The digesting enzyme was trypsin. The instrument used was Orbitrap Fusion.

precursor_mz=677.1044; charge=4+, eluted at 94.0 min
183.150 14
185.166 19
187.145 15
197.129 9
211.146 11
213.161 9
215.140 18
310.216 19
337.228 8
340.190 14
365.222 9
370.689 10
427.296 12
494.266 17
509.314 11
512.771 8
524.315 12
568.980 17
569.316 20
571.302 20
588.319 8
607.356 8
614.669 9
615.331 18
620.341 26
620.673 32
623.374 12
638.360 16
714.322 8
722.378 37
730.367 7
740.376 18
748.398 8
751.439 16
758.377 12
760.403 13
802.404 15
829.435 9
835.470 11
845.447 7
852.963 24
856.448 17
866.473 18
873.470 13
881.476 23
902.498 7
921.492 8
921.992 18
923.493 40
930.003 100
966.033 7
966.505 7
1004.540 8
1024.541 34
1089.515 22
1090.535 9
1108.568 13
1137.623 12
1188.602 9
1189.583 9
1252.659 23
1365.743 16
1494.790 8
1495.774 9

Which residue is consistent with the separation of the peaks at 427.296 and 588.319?
The observed gap, 161.023, agrees with the residue mass of cysteine (C) with carboxymethylation, 161.015.

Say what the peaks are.
y4 at 509.314; y5 +E at 638.360; y6 +L at 751.439; y7 +D at 866.473; y8 +G at 923.493; y9 +T at 1024.541; y9++ at 512.771; y10 +L at 1137.623; y10++ at 569.316; y11 +D at 1252.659; y12 +L at 1365.743; y13 +E at 1494.790; y15++ +PL at 852.963; y15+++ at 568.980; y16++ +G at 881.476; y17++ +P at 930.003; y17+++ at 620.341; b2 +LT at 215.140; b4 +LV at 427.296; b5 +C[Carboxymethyl] at 588.319; y17-NH3++ at 921.492; b2-H2O at 197.129; b3-H2O at 310.216; b7-H2O at 758.377; b8-H2O at 829.435; a2 at 187.145; int PL-CO at 183.150; int LV-CO at 185.166; int PL at 211.146; int LV at 213.161; int PLE at 340.190; int PGPL at 365.222; int PGPLE at 494.266; int PGPLEL at 607.356; y17+++ 13C at 620.673

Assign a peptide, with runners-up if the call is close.
LTLVC[Carboxymethyl]STAPGPLELDLTGDLESFKK
Probability correct: 99%

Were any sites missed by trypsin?
Cleavage was missed after K24, for a total of 1.